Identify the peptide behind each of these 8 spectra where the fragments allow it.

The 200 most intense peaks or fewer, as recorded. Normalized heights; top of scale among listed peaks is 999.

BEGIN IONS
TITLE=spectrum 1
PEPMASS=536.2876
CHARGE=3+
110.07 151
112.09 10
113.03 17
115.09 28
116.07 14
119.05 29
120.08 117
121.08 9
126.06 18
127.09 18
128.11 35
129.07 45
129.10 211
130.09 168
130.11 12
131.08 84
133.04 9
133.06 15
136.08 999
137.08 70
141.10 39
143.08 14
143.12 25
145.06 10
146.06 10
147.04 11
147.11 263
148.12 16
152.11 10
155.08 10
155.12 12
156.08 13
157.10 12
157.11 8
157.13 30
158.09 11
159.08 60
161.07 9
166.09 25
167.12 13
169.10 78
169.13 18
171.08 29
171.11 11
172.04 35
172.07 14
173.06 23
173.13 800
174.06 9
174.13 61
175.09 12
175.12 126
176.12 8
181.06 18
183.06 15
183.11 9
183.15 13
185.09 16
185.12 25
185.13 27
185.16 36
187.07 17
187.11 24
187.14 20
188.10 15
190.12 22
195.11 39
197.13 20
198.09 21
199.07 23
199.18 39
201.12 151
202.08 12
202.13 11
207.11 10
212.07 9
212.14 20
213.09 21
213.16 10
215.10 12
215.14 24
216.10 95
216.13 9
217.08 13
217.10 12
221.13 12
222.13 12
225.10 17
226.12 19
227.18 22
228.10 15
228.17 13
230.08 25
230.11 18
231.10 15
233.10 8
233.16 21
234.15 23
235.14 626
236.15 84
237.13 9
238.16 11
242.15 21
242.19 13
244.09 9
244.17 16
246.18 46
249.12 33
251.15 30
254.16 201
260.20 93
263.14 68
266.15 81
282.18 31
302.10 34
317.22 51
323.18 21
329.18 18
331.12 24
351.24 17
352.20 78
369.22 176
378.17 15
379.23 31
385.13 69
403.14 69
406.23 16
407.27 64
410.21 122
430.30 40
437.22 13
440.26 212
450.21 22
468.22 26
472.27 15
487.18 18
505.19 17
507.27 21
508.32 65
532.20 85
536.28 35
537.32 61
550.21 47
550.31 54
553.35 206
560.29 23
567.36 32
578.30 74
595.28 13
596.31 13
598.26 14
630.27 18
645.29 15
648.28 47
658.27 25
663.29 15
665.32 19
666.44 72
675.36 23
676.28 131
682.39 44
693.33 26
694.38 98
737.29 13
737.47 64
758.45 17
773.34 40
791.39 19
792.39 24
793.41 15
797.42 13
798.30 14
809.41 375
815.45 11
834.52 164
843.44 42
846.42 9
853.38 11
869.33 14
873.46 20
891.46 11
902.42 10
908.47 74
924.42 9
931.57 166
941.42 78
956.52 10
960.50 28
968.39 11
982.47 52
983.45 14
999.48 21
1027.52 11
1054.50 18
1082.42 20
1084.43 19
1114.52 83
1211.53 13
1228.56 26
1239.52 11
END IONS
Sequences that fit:
  RPSS(+79.97)PAPPAILAPPR: 0.65
  RPS(+79.97)SPAPPAILAPPR: 0.35
The doubt is over which residue is modified.
Ion assignments (top candidate):
112.09	imm R-NH3
157.11	y1-H2O
158.09	y1-NH3
175.12	y1
176.12	y1 iso1
185.12	y3++
237.13	b2-NH3
254.16	b2
266.15	internal PAP
282.18	internal PAI
323.18	b3-H2O
352.20	y3-NH3
369.22	y3
378.17	b7-H2O++
379.23	internal PPAI
410.21	b4-H3PO4
440.26	y4
507.27	b5-H3PO4
553.35	y5
578.30	b6-H3PO4
648.28	a6
658.27	b6-H2O
675.36	b7-H3PO4
676.28	b6
737.47	y7
773.34	b7
834.52	y8
843.44	b9-H3PO4
931.57	y9
941.42	b9
1054.50	b10

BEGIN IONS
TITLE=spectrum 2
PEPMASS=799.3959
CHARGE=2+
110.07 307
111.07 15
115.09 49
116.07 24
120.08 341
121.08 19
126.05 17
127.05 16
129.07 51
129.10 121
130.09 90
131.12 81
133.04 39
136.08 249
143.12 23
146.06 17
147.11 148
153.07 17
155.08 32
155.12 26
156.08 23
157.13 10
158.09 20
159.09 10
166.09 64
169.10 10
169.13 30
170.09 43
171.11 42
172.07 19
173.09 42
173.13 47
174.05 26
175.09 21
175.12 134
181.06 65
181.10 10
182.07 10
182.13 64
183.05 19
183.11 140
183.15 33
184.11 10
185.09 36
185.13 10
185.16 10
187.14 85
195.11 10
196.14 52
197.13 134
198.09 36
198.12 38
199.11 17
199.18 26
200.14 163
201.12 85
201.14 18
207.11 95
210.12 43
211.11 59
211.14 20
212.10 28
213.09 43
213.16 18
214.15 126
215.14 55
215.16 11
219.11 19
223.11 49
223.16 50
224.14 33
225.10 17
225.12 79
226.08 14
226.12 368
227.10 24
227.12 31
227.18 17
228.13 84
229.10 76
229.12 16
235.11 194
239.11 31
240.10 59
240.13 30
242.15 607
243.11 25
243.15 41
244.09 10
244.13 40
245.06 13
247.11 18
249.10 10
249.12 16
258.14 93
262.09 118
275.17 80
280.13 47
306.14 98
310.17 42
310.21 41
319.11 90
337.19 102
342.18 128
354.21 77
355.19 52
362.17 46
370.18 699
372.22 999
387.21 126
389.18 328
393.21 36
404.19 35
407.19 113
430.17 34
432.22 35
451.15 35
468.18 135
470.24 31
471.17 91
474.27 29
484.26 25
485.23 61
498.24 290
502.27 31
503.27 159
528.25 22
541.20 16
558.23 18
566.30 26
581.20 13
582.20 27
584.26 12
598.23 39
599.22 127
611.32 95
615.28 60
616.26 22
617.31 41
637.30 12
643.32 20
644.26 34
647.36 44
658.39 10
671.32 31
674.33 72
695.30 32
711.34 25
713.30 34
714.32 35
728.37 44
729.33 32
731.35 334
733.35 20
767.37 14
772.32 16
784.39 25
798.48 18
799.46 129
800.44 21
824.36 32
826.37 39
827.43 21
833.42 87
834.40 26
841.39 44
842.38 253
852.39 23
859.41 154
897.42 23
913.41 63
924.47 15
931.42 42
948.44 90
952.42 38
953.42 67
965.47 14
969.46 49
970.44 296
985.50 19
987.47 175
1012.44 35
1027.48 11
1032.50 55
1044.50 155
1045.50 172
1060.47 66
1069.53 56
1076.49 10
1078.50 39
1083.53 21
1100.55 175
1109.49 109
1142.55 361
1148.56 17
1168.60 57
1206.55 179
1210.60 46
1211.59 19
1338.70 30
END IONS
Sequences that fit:
  C(+39.99)LLQIQQGGNMPQK: 0.70
Ion assignments:
129.10	y1-H2O
130.09	y1-NH3
147.11	y1
243.11	internal QGG
258.14	y2-NH3
275.17	y2
342.18	a3
354.21	y3-H2O
355.19	y3-NH3
370.18	b3
372.22	y3
470.24	a4
498.24	b4
503.27	y4
611.32	b5
617.31	y5
674.33	y6
714.32	y7-NH3
731.35	y7
842.38	y8-NH3
859.41	y8
924.47	b8
970.44	y9-NH3
987.47	y9
1078.50	b10-NH3
1083.53	y10-NH3
1100.55	y10

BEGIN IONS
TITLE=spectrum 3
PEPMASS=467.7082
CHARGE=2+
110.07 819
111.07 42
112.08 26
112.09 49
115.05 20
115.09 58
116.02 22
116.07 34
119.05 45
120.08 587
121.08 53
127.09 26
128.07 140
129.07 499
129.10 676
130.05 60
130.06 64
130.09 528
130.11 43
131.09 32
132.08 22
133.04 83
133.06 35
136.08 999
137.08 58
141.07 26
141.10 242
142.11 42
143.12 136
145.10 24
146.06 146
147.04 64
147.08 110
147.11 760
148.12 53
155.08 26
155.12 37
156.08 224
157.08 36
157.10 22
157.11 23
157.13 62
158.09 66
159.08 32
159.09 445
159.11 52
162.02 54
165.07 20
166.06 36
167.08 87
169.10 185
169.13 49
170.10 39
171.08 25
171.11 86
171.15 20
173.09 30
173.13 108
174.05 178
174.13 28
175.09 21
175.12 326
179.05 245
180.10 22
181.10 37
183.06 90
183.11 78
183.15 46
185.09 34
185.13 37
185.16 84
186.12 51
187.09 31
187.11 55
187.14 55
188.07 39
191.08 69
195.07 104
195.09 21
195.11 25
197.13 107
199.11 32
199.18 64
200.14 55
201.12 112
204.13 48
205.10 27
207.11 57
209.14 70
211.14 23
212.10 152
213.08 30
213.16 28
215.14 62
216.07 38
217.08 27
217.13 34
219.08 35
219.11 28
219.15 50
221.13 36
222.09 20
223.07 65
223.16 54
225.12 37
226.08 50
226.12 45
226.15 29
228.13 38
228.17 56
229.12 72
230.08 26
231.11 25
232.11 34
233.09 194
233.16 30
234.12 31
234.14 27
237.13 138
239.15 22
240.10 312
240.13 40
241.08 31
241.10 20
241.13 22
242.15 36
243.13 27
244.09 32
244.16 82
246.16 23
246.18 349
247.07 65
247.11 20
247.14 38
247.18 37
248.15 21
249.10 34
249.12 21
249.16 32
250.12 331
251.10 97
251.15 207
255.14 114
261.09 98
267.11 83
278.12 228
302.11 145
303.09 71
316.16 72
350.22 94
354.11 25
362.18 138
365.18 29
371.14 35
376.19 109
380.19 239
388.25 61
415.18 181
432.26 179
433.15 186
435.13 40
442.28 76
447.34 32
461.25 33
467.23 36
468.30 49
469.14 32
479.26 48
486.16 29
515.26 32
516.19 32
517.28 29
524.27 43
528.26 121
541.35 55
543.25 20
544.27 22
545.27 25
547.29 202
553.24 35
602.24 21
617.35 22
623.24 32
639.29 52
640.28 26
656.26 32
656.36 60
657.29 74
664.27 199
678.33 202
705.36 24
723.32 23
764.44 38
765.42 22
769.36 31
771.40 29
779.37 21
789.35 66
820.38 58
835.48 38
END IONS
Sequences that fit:
  NYELHVC(+57.02): 0.80
Ion assignments:
110.07	imm H
111.07	imm H iso1
133.04	imm C(cam)
136.08	imm Y
137.08	imm Y iso1
179.05	y1
250.12	a2
261.09	b2-NH3
278.12	b2
350.22	internal LHV
362.18	internal ELH-H2O
380.19	internal ELH
415.18	y3
479.26	internal ELHV
528.26	y4
639.29	b5-H2O
640.28	b5-NH3
657.29	b5
820.38	y6

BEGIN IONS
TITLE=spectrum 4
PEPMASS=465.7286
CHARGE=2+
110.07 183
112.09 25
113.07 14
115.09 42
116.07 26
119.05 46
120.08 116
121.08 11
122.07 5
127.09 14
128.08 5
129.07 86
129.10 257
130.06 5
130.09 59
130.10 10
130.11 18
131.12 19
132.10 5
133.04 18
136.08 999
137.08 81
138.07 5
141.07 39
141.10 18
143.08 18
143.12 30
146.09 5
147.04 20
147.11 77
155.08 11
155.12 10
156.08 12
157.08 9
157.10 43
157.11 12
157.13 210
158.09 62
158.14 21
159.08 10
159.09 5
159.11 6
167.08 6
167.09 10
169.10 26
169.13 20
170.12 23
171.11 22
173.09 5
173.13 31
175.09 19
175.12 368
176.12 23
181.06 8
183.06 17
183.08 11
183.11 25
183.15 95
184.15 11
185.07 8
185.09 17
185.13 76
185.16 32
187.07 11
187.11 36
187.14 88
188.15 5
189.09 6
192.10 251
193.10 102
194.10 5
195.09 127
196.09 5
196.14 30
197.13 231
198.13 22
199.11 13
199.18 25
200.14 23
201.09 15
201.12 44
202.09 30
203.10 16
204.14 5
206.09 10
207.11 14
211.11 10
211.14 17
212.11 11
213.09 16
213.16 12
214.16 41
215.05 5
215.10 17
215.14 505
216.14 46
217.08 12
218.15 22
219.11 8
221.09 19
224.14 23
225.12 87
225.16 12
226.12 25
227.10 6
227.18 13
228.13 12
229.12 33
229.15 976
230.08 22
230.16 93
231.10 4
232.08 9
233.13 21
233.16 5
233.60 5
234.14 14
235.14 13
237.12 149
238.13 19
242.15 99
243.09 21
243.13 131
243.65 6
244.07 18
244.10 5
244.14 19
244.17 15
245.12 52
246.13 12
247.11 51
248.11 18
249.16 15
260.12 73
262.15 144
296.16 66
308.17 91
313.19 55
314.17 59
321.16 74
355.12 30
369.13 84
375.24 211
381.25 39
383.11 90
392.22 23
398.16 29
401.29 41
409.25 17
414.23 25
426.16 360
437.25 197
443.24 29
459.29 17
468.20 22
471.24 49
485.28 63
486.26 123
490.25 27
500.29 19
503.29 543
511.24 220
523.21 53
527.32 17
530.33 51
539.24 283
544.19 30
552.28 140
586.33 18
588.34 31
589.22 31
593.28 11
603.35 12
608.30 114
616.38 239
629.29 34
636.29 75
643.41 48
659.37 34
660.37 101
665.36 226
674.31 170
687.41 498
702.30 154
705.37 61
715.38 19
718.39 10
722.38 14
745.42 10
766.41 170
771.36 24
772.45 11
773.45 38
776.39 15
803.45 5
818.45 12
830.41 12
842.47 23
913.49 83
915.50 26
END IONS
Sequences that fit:
  AC(+57.02)HGIYPL: 0.85
Elemental formula: C42H63N11O11S
Monoisotopic mass: 929.4429 Da
Mass error: -0.3 ppm
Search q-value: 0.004
Ion assignments:
110.07	imm H
132.10	y1
133.04	imm C(cam)
136.08	imm Y
137.08	imm Y iso1
211.14	y2-H2O
229.15	y2
230.16	y2 iso1
232.08	b2
308.17	internal HGI
355.12	internal C(+57.02)HG
369.13	b3
392.22	y3
398.16	a4
426.16	b4
468.20	internal C(+57.02)HGI
471.24	internal HGIY
511.24	a5
539.24	b5
674.31	a6
702.30	b6

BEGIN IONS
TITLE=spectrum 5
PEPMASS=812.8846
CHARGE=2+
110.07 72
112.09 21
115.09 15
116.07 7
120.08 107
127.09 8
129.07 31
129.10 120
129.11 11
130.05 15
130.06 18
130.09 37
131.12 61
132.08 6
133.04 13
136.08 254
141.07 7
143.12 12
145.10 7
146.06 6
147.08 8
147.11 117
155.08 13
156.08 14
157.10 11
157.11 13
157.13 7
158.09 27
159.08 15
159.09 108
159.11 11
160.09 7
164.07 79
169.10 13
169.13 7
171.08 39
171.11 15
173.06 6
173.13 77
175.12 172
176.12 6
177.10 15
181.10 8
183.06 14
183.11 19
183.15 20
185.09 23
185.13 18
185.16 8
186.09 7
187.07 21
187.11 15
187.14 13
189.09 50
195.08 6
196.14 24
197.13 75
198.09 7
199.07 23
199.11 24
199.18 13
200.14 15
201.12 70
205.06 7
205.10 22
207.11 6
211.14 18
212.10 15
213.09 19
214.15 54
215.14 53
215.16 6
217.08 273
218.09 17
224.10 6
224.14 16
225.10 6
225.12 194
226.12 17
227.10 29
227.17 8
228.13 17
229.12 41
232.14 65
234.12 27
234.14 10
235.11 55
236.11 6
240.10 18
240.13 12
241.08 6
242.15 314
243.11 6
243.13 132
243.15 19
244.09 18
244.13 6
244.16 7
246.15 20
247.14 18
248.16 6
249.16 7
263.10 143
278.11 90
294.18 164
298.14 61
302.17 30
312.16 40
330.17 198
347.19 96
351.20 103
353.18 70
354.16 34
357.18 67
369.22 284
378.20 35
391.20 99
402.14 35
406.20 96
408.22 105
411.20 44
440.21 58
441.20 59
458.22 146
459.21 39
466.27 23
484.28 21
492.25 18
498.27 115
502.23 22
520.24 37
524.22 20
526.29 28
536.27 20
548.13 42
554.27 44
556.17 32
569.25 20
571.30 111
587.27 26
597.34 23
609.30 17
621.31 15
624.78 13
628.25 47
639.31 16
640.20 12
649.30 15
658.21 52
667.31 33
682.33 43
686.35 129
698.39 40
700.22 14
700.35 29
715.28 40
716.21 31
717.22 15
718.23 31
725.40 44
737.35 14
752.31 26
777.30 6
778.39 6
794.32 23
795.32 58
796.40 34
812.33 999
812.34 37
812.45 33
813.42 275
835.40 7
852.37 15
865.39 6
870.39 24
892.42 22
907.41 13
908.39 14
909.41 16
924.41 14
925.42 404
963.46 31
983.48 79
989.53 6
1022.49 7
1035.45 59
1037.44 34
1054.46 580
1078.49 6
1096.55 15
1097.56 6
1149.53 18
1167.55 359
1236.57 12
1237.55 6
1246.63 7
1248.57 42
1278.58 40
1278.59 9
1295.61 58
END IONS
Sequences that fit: unidentified

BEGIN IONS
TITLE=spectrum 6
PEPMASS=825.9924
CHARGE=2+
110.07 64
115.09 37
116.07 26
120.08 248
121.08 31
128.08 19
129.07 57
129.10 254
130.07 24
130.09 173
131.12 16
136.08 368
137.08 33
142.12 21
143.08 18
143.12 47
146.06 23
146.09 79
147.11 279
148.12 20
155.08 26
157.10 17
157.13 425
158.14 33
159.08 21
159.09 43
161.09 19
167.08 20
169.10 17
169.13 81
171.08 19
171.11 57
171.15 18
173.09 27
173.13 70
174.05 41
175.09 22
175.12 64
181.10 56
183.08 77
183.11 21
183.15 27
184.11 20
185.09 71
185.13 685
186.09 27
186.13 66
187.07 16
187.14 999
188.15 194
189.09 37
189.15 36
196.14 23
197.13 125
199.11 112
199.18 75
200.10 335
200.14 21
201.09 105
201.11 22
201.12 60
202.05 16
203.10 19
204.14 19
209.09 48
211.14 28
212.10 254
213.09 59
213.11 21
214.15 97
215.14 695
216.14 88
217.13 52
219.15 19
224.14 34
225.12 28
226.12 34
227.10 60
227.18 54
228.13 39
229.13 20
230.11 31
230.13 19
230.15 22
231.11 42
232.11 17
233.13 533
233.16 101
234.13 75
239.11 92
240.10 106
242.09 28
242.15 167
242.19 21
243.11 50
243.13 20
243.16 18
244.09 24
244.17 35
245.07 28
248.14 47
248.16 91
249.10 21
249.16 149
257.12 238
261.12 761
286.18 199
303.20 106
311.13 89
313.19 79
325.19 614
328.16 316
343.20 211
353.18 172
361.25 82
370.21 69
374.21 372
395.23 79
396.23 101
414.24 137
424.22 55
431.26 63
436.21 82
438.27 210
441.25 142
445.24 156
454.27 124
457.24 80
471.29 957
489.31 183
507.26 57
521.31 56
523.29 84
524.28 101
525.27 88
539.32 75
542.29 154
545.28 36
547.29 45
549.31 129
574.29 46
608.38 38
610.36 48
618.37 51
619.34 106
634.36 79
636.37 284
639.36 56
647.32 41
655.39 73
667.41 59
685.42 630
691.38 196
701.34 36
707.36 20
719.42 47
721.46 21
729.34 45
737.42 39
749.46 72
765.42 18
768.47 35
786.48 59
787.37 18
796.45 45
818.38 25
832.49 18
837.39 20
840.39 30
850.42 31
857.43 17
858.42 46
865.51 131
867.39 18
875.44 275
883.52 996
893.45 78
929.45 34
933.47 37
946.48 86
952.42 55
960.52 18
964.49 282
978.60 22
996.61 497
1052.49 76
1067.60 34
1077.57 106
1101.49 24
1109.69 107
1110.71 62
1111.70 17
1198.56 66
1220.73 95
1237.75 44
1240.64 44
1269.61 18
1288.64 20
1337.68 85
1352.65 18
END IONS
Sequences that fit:
  TLAQQILPTPVQLTK: 0.99
Elemental formula: C75H131N19O22
Monoisotopic mass: 1649.9716 Da
Mass error: -0.8 ppm
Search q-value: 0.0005
Ion assignments:
129.10	y1-H2O
130.09	y1-NH3
147.11	y1
148.12	y1 iso1
187.14	a2
188.15	a2 iso1
189.15	a2 iso2
197.13	b2-H2O
215.14	b2
216.14	b2 iso1
230.15	y2-H2O
248.16	y2
286.18	b3
313.19	internal LAQ
325.19	internal PVQ
328.16	internal AQQ
343.20	internal QLT
361.25	y3
370.21	internal QQI
395.23	internal PTPV
396.23	b4-H2O
414.24	b4
438.27	internal PVQL
441.25	internal LAQQ
471.29	y4-H2O
489.31	y4
523.29	internal PTPVQ
524.28	b5-H2O
525.27	b5-NH3
539.32	internal PVQLT
542.29	b5
636.37	internal PTPVQL
667.41	y6-H2O
685.42	y6
768.47	b7
786.48	y7
865.51	b8
883.52	y8
978.60	y9-H2O
996.61	y9
1109.69	y10
1220.73	y11-NH3
1237.75	y11

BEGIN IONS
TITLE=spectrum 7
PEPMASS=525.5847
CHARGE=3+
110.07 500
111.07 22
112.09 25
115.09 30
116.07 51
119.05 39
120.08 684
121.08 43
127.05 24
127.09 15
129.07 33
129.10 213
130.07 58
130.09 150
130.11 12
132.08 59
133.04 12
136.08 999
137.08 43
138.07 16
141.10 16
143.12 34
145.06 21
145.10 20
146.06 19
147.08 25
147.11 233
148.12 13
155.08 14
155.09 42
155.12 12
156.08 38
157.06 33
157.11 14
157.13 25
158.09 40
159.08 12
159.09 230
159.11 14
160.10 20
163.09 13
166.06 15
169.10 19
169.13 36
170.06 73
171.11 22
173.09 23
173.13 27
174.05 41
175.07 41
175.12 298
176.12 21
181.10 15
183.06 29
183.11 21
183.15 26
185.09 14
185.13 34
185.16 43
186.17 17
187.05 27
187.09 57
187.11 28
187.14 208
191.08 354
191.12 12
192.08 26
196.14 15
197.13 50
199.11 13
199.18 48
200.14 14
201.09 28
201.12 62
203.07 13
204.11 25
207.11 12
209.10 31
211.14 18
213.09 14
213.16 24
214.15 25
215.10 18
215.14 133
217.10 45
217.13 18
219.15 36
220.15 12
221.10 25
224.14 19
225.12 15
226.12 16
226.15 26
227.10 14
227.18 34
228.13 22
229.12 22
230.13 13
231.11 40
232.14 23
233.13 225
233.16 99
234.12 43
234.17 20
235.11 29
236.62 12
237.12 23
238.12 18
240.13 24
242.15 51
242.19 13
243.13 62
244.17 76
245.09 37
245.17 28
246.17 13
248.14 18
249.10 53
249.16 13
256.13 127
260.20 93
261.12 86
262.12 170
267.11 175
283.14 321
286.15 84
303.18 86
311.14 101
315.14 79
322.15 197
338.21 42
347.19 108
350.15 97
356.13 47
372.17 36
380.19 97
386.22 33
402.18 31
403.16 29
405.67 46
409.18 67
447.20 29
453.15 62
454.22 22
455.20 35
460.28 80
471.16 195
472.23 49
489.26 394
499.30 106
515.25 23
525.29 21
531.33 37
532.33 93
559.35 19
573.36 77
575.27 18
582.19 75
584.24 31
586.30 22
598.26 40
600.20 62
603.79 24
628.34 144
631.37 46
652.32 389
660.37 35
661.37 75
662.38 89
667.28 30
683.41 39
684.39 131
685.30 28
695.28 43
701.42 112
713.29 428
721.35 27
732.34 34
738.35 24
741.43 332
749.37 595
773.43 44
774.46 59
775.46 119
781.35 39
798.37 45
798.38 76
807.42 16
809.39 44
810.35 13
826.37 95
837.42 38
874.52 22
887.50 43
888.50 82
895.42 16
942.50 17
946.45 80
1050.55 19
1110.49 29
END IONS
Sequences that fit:
  LEHW(+31.99)DIPYWQR: 0.90
Elemental formula: C74H99N19O20
Monoisotopic mass: 1573.7314 Da
Mass error: +0.6 ppm
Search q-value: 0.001
Ion assignments:
110.07	imm H
111.07	imm H iso1
112.09	imm R-NH3
136.08	imm Y
137.08	imm Y iso1
157.11	y1-H2O
158.09	y1-NH3
159.09	imm W
160.10	imm W iso1
175.12	y1
176.12	y1 iso1
215.14	a2
225.12	b2-H2O
236.62	y3-NH3++
243.13	b2
286.15	y2-NH3
303.18	y2
380.19	b3
471.16	internal HW(+31.99)D
472.23	y3-NH3
489.26	y3
584.24	internal HW(+31.99)DI
598.26	b4
600.20	internal EHW(+31.99)D
652.32	y4
695.28	b5-H2O
713.29	b5
732.34	y5-NH3
749.37	y5
798.38	a6
826.37	b6

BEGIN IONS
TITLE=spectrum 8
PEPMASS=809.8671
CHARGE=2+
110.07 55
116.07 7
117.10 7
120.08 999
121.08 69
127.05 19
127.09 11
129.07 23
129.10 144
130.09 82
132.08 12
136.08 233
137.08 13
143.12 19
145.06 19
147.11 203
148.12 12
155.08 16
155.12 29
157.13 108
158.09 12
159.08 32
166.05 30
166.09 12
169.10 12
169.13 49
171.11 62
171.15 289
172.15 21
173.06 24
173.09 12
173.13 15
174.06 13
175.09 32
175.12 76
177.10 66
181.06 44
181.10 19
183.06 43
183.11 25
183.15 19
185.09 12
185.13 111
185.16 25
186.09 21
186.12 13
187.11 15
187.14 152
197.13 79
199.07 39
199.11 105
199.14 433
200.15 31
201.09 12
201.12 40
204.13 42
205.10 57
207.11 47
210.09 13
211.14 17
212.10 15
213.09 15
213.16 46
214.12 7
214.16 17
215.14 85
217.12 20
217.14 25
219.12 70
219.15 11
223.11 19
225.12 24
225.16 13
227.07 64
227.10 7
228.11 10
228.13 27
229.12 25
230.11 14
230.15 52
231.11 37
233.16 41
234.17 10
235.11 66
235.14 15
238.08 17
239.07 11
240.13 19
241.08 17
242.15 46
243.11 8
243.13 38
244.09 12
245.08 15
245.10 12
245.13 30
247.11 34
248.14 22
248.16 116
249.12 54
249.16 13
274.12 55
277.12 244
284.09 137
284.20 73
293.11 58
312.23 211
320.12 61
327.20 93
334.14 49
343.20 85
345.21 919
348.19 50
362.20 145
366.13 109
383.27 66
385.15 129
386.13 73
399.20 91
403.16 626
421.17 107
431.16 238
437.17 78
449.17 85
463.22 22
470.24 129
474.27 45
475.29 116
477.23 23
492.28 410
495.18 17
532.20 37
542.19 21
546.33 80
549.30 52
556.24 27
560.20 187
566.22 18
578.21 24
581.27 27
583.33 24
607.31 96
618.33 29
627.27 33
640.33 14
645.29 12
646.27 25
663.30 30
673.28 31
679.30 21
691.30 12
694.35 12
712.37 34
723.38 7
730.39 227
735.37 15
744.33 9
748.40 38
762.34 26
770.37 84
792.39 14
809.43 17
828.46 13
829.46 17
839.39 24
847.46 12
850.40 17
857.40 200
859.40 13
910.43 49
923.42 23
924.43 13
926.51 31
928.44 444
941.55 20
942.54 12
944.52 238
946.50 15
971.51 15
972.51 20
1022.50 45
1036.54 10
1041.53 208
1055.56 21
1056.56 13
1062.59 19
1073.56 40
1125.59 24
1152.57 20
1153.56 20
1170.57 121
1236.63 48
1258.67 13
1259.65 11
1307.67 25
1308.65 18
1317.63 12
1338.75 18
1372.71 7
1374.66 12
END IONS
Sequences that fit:
  EN(+0.98)GFEIASYDFPTK: 0.98
Elemental formula: C74H103N15O26
Monoisotopic mass: 1617.7199 Da
Mass error: -0.1 ppm
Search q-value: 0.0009
Ion assignments:
120.08	imm F
121.08	imm F iso1
129.10	y1-H2O
130.09	y1-NH3
136.08	imm Y
137.08	imm Y iso1
145.06	internal N(+0.98)G-CO
147.11	y1
148.12	y1 iso1
157.13	internal IA-CO
159.08	internal AS
171.11	internal PT-CO
173.06	internal N(+0.98)G
177.10	internal GF-CO
181.10	internal PT-H2O
185.13	internal IA
199.11	internal PT
205.10	internal GF
215.14	internal EI-CO
225.12	internal EI-H2O
227.07	b2-H2O
230.15	y2-H2O
243.13	internal EI
245.08	b2
245.13	internal FP
248.16	y2
249.12	internal FE-CO
249.16	y2 iso1
277.12	internal FE
284.09	b3-H2O
320.12	internal N(+0.98)GF
327.20	y3-H2O
334.14	internal GFE
345.21	y3
366.13	internal SYD
421.17	a4
431.16	b4-H2O
437.17	internal ASYD
449.17	b4
474.27	y4-H2O
492.28	y4
560.20	b5-H2O
578.21	b5
607.31	y5
673.28	b6-H2O
744.33	b7-H2O
770.37	y6
839.39	y7-H2O
857.40	y7
910.43	y8-H2O
928.44	y8
1041.53	y9
1152.57	y10-H2O
1170.57	y10
1317.63	y11
1374.66	y12

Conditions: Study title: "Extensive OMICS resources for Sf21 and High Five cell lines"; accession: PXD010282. Species in the dataset: Spodoptera frugiperda and Trichoplusia ni. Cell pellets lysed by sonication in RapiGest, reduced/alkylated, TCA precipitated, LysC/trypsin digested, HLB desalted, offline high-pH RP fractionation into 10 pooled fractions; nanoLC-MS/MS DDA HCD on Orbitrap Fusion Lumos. enzyme=trypsin. Processing: isotope clusters collapsed and converted to charge 1; other peaks left as measured.